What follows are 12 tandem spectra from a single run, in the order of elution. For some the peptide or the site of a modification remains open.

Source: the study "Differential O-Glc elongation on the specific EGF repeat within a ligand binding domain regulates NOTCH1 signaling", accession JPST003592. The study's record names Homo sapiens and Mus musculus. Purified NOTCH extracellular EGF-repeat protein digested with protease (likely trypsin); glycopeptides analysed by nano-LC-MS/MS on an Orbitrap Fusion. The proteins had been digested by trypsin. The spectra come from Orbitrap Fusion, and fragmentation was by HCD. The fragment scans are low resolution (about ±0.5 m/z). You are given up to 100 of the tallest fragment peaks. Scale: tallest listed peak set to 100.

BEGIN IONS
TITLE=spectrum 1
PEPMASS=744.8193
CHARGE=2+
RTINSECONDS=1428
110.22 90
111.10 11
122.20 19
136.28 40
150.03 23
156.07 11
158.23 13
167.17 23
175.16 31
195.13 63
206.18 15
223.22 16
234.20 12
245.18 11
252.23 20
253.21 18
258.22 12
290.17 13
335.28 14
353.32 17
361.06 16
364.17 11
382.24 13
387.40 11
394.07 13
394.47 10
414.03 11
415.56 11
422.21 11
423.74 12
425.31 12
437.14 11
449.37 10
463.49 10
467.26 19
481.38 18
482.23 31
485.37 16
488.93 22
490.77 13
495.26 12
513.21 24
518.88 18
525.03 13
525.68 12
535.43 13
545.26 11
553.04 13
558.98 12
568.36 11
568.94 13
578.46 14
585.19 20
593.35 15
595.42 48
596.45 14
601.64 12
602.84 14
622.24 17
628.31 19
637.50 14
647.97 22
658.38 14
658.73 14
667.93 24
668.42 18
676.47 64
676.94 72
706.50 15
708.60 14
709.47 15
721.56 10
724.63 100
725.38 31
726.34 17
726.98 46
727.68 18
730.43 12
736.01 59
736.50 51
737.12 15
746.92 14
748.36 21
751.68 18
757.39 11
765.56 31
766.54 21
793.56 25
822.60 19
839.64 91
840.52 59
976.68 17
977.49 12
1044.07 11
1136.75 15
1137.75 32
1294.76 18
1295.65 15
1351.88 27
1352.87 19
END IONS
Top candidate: HGGTC[Carbamidomethyl]HN[Deamidated]EIGSYR (prob. 0.98)
Explained intensity: 43%; Taxon: Mus musculus; Neutral mass: 1487.624 Da
Assigned peaks:
175.16 y1+ +R
425.31 y3+ +SY
482.23 y4+ +G
595.42 y5+ +I
724.63 y6+ +E
839.64 y7+ +N[Deamidated]
976.68 y8+ +H
488.93 y8++
1136.75 y9+ +C[Carbamidomethyl]
568.94 y9++
1294.76 y11+ +GT
647.97 y11++
676.47 y12++ +G
195.13 b2+ +HG
252.23 b3+ +G
353.32 b4+ +T
513.21 b5+ +C[Carbamidomethyl]
765.56 b7+ +HN[Deamidated]
234.20 b3-H2O+
335.28 b4-H2O+
495.26 b5-H2O+
748.36 b7-NH3+
167.17 a2+
485.37 a5+
736.01 prec-H2O++
136.28 imm Y
596.45 y5+ iso1
840.52 y7+ iso1
977.49 y8+ iso1
1295.65 y11+ iso1

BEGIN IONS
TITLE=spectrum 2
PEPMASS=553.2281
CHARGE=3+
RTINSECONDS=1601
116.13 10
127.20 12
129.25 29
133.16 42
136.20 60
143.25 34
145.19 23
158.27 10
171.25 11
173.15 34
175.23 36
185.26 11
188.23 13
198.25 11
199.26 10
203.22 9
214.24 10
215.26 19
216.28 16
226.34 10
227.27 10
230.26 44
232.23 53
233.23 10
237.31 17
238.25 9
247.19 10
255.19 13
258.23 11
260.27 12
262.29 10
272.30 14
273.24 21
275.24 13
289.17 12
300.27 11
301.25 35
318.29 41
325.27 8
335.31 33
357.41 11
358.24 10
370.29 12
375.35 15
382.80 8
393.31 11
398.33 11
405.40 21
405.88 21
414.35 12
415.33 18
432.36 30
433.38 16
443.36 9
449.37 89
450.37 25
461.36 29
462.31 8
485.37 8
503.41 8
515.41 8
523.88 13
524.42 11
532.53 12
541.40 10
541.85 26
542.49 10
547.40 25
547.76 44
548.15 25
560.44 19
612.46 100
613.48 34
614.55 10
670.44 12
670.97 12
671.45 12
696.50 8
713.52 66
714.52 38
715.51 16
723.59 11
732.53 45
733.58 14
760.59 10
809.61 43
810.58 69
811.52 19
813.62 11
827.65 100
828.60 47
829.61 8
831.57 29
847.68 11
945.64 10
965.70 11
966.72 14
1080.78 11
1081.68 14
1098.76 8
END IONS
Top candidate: N[Deamidated]GGAC[Carbamidomethyl]VDGVNTYNC[Carbamidomethyl]R (prob. 0.98)
Explained intensity: 47%; Neutral mass: 1656.662 Da
Assigned peaks:
175.23 y1+ +R
335.31 y2+ +C[Carbamidomethyl]
449.37 y3+ +N
612.46 y4+ +Y
713.52 y5+ +T
827.65 y6+ +N
173.15 b2+ +N[Deamidated]G
230.26 b3+ +G
301.25 b4+ +A
461.36 b5+ +C[Carbamidomethyl]
560.44 b6+ +V
732.53 b8+ +DG
831.57 b9+ +V
945.64 b10+ +N
523.88 b11++ +T
158.27 y1-NH3+
318.29 y2-NH3+
432.36 y3-NH3+
696.50 y5-NH3+
443.36 b5-H2O+
145.19 a2+
136.20 imm Y
450.37 y3+ iso1
462.31 b5+ iso1
613.48 y4+ iso1
714.52 y5+ iso1
733.58 b8+ iso1
828.60 y6+ iso1

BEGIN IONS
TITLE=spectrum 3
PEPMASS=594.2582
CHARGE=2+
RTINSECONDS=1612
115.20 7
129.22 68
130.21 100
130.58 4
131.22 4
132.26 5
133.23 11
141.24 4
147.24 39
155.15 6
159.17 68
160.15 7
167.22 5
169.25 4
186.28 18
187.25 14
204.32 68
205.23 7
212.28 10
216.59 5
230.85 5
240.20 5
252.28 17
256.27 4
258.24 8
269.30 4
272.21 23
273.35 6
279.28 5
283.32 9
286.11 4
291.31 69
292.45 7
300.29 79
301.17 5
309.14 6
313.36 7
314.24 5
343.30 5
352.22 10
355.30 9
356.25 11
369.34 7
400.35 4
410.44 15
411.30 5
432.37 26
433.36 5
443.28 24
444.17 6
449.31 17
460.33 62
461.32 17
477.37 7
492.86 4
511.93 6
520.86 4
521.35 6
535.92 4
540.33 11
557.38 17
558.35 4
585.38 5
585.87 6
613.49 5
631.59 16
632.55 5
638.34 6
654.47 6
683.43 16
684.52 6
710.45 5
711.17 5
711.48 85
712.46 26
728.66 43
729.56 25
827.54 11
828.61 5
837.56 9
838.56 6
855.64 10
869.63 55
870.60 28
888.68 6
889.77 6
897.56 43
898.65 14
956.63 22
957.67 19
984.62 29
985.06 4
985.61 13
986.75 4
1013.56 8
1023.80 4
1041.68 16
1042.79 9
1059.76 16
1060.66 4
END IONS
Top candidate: C[Pyro-carbamidomethyl]RC[Carbamidomethyl]PPGWSGK (prob. 0.75); or something unlisted (prob. 0.25)
Neutral mass: 1186.502 Da
Assigned peaks:
147.24 y1+ +K
204.32 y2+ +G
291.31 y3+ +S
477.37 y4+ +W
631.59 y6+ +PG
728.66 y7+ +P
300.29 b2+ +C[Pyro-carbamidomethyl]R
460.33 b3+ +C[Carbamidomethyl]
557.38 b4+ +P
654.47 b5+ +P
711.48 b6+ +G
897.56 b7+ +W
449.31 b7++
984.62 b8+ +S
1041.68 b9+ +G
129.22 y1-H2O+
130.21 y1-NH3+
186.28 y2-H2O+
613.49 y6-H2O+
710.45 y7-H2O+
283.32 b2-NH3+
443.28 b3-NH3+
540.33 b4-NH3+
272.21 a2+
432.37 a3+
683.43 a6+
1013.56 a9+
159.17 imm W
444.17 b3-NH3+ iso1
461.32 b3+ iso1
558.35 b4+ iso1
632.55 y6+ iso1
712.46 b6+ iso1
729.56 y7+ iso1
898.65 b7+ iso1
1042.79 b9+ iso1

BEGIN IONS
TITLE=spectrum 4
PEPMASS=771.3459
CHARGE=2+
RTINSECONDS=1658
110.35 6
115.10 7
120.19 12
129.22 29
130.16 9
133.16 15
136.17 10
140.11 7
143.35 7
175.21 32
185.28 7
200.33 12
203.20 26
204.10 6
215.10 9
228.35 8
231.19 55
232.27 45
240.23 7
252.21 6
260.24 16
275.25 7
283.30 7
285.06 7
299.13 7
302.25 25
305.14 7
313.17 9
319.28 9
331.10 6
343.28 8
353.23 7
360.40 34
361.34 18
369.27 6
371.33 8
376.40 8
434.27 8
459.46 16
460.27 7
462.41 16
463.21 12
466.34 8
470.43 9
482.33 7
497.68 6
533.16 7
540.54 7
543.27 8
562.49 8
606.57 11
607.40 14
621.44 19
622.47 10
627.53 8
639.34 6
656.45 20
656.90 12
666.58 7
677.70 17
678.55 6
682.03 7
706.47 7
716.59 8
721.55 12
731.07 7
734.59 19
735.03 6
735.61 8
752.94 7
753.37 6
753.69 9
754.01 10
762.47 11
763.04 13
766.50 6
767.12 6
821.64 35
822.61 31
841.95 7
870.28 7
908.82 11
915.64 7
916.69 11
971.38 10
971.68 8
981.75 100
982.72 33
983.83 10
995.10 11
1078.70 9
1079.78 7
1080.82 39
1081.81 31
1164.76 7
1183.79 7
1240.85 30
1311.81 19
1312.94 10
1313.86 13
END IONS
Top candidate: TEAC[Carbamidomethyl]VC[Carbamidomethyl]SGAFVGQR (prob. 0.98)
Explained intensity: 47%; Taxon: Mus musculus; Neutral mass: 1540.677 Da; Specificity: one end was not made by the enzyme
Assigned peaks:
175.21 y1+ +R
360.40 y3+ +GQ
459.46 y4+ +V
606.57 y5+ +F
677.70 y6+ +A
734.59 y7+ +G
821.64 y8+ +S
981.75 y9+ +C[Carbamidomethyl]
1080.82 y10+ +V
1240.85 y11+ +C[Carbamidomethyl]
1311.81 y12+ +A
656.45 y12++
231.19 b2+ +TE
302.25 b3+ +A
462.41 b4+ +C[Carbamidomethyl]
721.55 b6+ +VC[Carbamidomethyl]
343.28 y3-NH3+
543.27 b5-H2O+
1164.76 b11-H2O+
203.20 a2+
434.27 a4+
762.47 prec-H2O++
120.19 imm F
678.55 y6+ iso1
982.72 y9+ iso1
1081.81 y10+ iso1
1312.94 y12+ iso1

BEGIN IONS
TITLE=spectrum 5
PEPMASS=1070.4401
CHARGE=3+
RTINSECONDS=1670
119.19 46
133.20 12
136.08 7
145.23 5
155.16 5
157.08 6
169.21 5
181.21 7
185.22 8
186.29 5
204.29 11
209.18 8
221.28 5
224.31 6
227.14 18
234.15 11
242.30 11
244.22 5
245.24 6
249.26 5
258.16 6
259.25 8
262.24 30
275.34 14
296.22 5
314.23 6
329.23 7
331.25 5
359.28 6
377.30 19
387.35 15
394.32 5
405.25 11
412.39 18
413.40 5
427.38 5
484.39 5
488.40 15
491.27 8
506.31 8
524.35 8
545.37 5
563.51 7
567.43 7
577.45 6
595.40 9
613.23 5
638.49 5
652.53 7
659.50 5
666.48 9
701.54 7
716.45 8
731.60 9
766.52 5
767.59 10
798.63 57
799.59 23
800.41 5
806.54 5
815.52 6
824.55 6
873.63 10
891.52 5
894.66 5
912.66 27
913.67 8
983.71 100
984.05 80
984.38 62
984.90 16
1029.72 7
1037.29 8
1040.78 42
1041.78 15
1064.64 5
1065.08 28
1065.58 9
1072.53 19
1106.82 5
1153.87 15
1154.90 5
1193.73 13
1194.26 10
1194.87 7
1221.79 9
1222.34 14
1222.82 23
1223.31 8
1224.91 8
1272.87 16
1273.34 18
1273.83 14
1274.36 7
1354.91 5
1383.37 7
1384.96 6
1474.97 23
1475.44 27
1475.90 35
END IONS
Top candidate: TC[Carbamidomethyl]PSGYTGPAC[Carbamidomethyl]SQDVDEC[Carbamidomethyl]ALGANPC[Carbamidomethyl]EHAGK (prob. 0.99)
Explained intensity: 38%; Taxon: Mus musculus; Neutral mass: 3208.298 Da; Specificity: one end was not made by the enzyme
Assigned peaks:
204.29 y2+ +GK
275.34 y3+ +A
412.39 y4+ +H
701.54 y6+ +C[Carbamidomethyl]E
798.63 y7+ +P
912.66 y8+ +N
983.71 y9+ +A
1040.78 y10+ +G
1153.87 y11+ +L
1224.91 y12+ +A
613.23 y12++
1384.96 y13+ +C[Carbamidomethyl]
1193.73 y22++
1222.34 y23++ +G
1272.87 y24++ +T
1474.97 y28++
262.24 b2+ +TC[Carbamidomethyl]
359.28 b3+ +P
666.48 b6+ +SGY
767.59 b7+ +T
824.55 b8+ +G
894.66 y8-H2O+
244.22 b2-H2O+
1221.79 b12-H2O+
413.40 y4+ iso1
799.59 y7+ iso1
1041.78 y10+ iso1
1154.90 y11+ iso1

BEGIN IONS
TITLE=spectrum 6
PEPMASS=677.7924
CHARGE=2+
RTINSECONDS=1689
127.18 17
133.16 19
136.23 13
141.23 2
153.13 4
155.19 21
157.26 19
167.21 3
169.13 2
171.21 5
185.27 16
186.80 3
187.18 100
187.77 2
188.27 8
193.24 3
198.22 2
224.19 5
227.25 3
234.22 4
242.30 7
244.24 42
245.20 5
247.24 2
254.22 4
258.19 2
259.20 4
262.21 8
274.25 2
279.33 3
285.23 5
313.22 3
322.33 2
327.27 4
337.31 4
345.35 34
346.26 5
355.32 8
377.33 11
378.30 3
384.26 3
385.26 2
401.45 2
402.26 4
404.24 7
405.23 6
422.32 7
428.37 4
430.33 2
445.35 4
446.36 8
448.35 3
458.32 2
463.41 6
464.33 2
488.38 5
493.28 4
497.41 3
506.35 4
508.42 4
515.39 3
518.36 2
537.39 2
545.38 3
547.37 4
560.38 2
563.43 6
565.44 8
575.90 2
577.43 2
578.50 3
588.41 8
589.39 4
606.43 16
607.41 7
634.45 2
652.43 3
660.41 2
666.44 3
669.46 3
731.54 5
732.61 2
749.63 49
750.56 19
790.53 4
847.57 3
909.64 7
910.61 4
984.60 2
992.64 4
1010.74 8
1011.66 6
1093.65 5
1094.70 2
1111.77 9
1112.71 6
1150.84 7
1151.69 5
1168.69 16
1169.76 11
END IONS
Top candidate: AIC[Carbamidomethyl]TC[Carbamidomethyl]PSGYTGPA (prob. 0.99)
Explained intensity: 60%; Neutral mass: 1353.570 Da; Specificity: one end was not made by the enzyme
Assigned peaks:
187.18 y2+ +PA
244.24 y3+ +G
508.42 y5+ +YT
565.44 y6+ +G
652.43 y7+ +S
749.63 y8+ +P
909.64 y9+ +C[Carbamidomethyl]
1010.74 y10+ +T
185.27 b2+ +AI
446.36 b4+ +C[Carbamidomethyl]T
606.43 b5+ +C[Carbamidomethyl]
790.53 b7+ +PS
847.57 b8+ +G
1111.77 b10+ +YT
1168.69 b11+ +G
634.45 y7-H2O+
731.54 y8-H2O+
167.21 b2-H2O+
428.37 b4-H2O+
588.41 b5-H2O+
1093.65 b10-H2O+
157.26 a2+
578.50 a5+
345.35 y4+ or b3+
136.23 imm Y
607.41 b5+ iso1
732.61 y8-H2O+ iso1
750.56 y8+ iso1
910.61 y9+ iso1
1011.66 y10+ iso1
1094.70 b10-H2O+ iso1
1112.71 b10+ iso1
1169.76 b11+ iso1

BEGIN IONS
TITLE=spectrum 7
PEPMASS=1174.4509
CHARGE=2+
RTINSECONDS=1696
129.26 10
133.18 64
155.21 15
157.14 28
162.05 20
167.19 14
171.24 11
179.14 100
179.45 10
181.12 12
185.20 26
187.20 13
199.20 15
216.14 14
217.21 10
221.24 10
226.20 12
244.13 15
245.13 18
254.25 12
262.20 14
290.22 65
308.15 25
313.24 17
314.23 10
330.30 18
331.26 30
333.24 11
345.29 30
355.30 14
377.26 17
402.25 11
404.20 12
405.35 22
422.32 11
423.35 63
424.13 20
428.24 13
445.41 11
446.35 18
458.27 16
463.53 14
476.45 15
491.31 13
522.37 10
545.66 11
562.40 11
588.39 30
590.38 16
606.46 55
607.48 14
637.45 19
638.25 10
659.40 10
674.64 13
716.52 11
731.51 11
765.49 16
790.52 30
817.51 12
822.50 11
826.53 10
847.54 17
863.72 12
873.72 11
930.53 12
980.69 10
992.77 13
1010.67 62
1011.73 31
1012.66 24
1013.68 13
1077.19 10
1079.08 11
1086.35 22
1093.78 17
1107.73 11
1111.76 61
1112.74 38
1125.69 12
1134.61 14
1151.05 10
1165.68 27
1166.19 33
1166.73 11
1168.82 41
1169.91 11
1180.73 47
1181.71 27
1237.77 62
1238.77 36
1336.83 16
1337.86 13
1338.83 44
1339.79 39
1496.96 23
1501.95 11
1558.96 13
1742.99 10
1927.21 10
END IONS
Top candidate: AIC[Carbamidomethyl]TC[Carbamidomethyl]PSGYTGPAC[Carbamidomethyl]SQDVDEC[Carbamidomethyl] (prob. 0.99)
Explained intensity: 54%; Neutral mass: 2346.887 Da; Specificity: one end was not made by the enzyme
Assigned peaks:
179.14 y1+ +C[Carbamidomethyl]
308.15 y2+ +E
423.35 y3+ +D
522.37 y4+ +V
637.45 y5+ +D
765.49 y6+ +Q
1180.73 y10+
1237.77 y11+ +G
1338.83 y12+ +T
1501.95 y13+ +Y
1558.96 y14+ +G
1742.99 y16+ +PS
185.20 b2+ +AI
345.29 b3+ +C[Carbamidomethyl]
446.35 b4+ +T
606.46 b5+ +C[Carbamidomethyl]
790.52 b7+ +PS
847.54 b8+ +G
1010.67 b9+ +Y
1111.76 b10+ +T
1168.82 b11+ +G
1336.83 b13+ +PA
1496.96 b14+ +C[Carbamidomethyl]
405.35 y3-H2O+
167.19 b2-H2O+
588.39 b5-H2O+
1093.78 b10-H2O+
1165.68 prec-H2O++
607.48 b5+ iso1
638.25 y5+ iso1
1011.73 b9+ iso1
1112.74 b10+ iso1
1169.91 b11+ iso1
1181.71 y10+ iso1
1238.77 y11+ iso1
1337.86 b13+ iso1
1339.79 y12+ iso1

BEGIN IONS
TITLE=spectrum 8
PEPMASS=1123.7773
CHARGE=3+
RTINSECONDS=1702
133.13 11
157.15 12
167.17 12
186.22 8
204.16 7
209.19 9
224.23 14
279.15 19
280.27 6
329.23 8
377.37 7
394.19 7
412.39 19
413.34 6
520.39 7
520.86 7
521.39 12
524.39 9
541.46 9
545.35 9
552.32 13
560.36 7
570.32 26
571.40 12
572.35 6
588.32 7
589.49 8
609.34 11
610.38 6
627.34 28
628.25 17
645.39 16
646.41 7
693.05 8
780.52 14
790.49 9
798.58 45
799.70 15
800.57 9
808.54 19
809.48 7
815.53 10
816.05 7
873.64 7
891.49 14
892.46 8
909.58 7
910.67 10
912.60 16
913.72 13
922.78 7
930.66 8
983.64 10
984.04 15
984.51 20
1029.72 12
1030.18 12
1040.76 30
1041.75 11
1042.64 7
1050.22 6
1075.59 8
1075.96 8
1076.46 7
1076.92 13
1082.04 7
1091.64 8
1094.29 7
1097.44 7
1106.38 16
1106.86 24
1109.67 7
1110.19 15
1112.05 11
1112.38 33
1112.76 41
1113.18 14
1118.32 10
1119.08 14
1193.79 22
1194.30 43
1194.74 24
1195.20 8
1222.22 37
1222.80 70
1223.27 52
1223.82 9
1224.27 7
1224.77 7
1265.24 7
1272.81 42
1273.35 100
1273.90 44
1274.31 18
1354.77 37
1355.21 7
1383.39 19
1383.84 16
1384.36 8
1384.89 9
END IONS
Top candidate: C[Carbamidomethyl]TC[Carbamidomethyl]PSGYTGPAC[Carbamidomethyl]SQDVDEC[Carbamidomethyl]ALGANPC[Carbamidomethyl]EHAGK (prob. 0.90)
Explained intensity: 31%; Taxon: Mus musculus; Neutral mass: 3368.310 Da; Specificity: one end was not made by the enzyme
Assigned peaks:
204.16 y2+ +GK
412.39 y4+ +HA
541.46 y5+ +E
798.58 y7+ +PC[Carbamidomethyl]
912.60 y8+ +N
983.64 y9+ +A
1040.76 y10+ +G
520.86 y10++
693.05 y13++ +C[Carbamidomethyl]AL
1029.72 y19++
1109.67 y20++ +C[Carbamidomethyl]
1193.79 y22++ +PA
1222.22 y23++ +G
1272.81 y24++ +T
984.51 b9+
1194.30 b22++
186.22 y2-H2O+
524.39 y5-NH3+
780.52 y7-H2O+
588.32 b5-H2O+
645.39 b6-H2O+
808.54 b7-H2O+
909.58 b8-H2O+
133.13 a1+
394.19 a3+
413.34 y4+ iso1
646.41 b6-H2O+ iso1
799.70 y7+ iso1
809.48 b7-H2O+ iso1
1041.75 y10+ iso1

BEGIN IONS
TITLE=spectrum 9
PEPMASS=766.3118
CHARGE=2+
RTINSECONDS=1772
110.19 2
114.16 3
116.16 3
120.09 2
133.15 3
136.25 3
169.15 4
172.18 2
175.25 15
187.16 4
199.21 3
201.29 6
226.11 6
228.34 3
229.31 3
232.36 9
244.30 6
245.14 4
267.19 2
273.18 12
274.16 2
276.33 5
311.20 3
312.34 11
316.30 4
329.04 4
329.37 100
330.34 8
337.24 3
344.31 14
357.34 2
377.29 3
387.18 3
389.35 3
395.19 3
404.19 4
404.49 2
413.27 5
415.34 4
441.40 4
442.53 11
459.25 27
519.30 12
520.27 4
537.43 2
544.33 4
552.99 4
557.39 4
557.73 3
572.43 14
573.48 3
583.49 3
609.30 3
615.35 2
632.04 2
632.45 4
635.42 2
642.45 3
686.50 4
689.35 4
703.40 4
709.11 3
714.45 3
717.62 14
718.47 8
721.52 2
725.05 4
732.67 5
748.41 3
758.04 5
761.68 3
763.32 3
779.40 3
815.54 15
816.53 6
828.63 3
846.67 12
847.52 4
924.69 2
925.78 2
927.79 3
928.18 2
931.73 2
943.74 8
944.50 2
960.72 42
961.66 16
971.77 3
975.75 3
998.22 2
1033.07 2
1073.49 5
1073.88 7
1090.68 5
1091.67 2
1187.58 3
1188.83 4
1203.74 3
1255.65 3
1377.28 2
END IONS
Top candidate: C[Pyro-carbamidomethyl]EADINEC[Carbamidomethyl]DIPGR (prob. 0.75); or something unlisted (prob. 0.25)
Neutral mass: 1530.609 Da
Assigned peaks:
175.25 y1+ +R
232.36 y2+ +G
329.37 y3+ +P
442.53 y4+ +I
557.39 y5+ +D
717.62 y6+ +C[Carbamidomethyl]
846.67 y7+ +E
960.72 y8+ +N
1188.83 y10+ +DI
273.18 b2+ +C[Pyro-carbamidomethyl]E
344.31 b3+ +A
459.25 b4+ +D
572.43 b5+ +I
686.50 b6+ +N
815.54 b7+ +E
1090.68 b9+ +C[Carbamidomethyl]D
1203.74 b10+ +I
312.34 y3-NH3+
828.63 y7-H2O+
943.74 y8-NH3+
441.40 b4-H2O+
116.16 a1+
316.30 a3+
544.33 a5+
573.48 b5+ iso1
718.47 y6+ iso1
816.53 b7+ iso1
847.52 y7+ iso1
961.66 y8+ iso1
1091.67 b9+ iso1

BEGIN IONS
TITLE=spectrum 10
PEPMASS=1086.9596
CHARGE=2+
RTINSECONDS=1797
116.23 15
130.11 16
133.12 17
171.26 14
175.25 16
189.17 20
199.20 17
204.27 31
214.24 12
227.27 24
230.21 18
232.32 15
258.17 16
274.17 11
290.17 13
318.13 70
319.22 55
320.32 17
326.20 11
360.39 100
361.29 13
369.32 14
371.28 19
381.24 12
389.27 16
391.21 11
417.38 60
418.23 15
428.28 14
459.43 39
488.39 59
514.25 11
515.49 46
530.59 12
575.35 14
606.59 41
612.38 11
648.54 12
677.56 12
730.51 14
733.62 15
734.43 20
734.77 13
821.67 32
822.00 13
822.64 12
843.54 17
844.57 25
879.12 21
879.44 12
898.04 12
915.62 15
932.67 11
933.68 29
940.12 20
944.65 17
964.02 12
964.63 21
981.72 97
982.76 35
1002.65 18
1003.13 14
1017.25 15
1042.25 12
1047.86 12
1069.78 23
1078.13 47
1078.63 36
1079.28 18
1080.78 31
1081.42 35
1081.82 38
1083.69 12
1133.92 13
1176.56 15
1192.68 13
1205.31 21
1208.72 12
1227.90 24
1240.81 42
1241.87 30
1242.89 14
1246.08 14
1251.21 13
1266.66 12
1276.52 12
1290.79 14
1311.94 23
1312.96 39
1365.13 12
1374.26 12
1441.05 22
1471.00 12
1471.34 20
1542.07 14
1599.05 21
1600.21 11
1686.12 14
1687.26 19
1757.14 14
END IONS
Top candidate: C[Carbamidomethyl]EVAN[Deamidated]GTEAC[Carbamidomethyl]VC[Carbamidomethyl]SGAFVGQR (prob. 0.95)
Explained intensity: 34%; Taxon: Mus musculus; Neutral mass: 2171.905 Da
Assigned peaks:
175.25 y1+ +R
360.39 y3+ +GQ
459.43 y4+ +V
606.59 y5+ +F
677.56 y6+ +A
821.67 y8+ +SG
981.72 y9+ +C[Carbamidomethyl]
1080.78 y10+ +V
1240.81 y11+ +C[Carbamidomethyl]
1311.94 y12+ +A
1599.05 y15+ +GTE
290.17 b2+ +C[Carbamidomethyl]E
389.27 b3+ +V
575.35 b5+ +AN[Deamidated]
733.62 b7+ +GT
933.68 b9+ +EA
1192.68 b11+ +C[Carbamidomethyl]V
964.63 y9-NH3+
371.28 b3-H2O+
844.57 b8-H2O+
915.62 b9-H2O+
1078.13 prec-H2O++
982.76 y9+ iso1
1241.87 y11+ iso1
1600.21 y15+ iso1

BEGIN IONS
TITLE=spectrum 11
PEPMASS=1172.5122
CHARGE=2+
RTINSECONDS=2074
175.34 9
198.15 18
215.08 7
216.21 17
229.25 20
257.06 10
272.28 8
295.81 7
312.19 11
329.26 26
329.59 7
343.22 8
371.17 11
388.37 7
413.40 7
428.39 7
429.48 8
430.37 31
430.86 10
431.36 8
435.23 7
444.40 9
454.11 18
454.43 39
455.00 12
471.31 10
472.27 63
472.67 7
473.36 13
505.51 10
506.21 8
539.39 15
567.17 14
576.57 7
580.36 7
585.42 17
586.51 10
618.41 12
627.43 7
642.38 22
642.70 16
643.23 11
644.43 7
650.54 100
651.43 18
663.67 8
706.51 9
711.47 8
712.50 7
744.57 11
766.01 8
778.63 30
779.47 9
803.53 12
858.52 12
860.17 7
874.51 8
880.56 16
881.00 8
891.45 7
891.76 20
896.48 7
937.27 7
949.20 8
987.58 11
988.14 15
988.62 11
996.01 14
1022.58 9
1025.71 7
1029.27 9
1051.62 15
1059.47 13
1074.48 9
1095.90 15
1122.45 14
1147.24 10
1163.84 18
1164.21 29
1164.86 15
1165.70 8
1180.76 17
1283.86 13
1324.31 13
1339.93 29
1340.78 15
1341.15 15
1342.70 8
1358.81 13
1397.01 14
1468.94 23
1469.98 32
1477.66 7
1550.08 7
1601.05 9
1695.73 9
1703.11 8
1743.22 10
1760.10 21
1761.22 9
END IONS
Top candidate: C[Pyro-carbamidomethyl]INTLGSFEC[Carbamidomethyl]QC[Carbamidomethyl]LQGYTGPR (prob. 0.35); or C[Pyro-carbamidomethyl]LNTLGSFEC[Carbamidomethyl]QC[Carbamidomethyl]LQGYTGPR (prob. 0.35); or something unlisted (prob. 0.30)
Mass alone cannot separate the I and L versions.
Neutral mass: 2343.010 Da
Assigned peaks (first sequence):
175.34 y1+ +R
272.28 y2+ +P
329.26 y3+ +G
430.37 y4+ +T
650.54 y6+ +GY
778.63 y7+ +Q
891.76 y8+ +L
1051.62 y9+ +C[Carbamidomethyl]
1339.93 y11+ +C[Carbamidomethyl]Q
1468.94 y12+ +E
1703.11 y14+ +SF
1760.10 y15+ +G
880.56 y15++
937.27 y16++ +L
257.06 b2+ +C[Pyro-carbamidomethyl]I
371.17 b3+ +N
472.27 b4+ +T
585.42 b5+ +L
642.38 b6+ +G
413.40 y4-NH3+
576.57 y5-NH3+
874.51 y8-NH3+
454.43 b4-H2O+
711.47 b7-H2O+
858.52 b8-H2O+
987.58 b9-H2O+
988.62 b9-NH3+
229.25 a2+
343.22 a3+
444.40 a4+
1163.84 prec-H2O++
651.43 y6+ iso1
779.47 y7+ iso1
1340.78 y11+ iso1
1761.22 y15+ iso1

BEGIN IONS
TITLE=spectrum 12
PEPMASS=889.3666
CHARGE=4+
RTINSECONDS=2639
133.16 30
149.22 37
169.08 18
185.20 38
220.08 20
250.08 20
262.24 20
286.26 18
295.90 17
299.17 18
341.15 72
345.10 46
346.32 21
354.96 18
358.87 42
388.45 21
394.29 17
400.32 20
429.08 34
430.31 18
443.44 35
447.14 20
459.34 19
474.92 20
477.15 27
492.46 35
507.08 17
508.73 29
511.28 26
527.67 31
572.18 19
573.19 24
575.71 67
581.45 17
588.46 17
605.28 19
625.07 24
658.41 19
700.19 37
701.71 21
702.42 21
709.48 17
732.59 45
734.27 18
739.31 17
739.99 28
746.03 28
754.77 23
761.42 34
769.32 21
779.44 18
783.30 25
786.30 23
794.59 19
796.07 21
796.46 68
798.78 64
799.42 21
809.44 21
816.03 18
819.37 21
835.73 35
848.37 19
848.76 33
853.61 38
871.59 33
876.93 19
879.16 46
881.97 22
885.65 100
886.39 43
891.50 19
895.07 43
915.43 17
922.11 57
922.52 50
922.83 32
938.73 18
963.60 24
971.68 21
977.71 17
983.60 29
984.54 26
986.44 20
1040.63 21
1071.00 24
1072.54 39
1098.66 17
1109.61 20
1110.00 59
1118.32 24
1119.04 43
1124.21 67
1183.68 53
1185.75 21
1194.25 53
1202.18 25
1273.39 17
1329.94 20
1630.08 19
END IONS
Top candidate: unidentified
Neutral mass: 3553.437 Da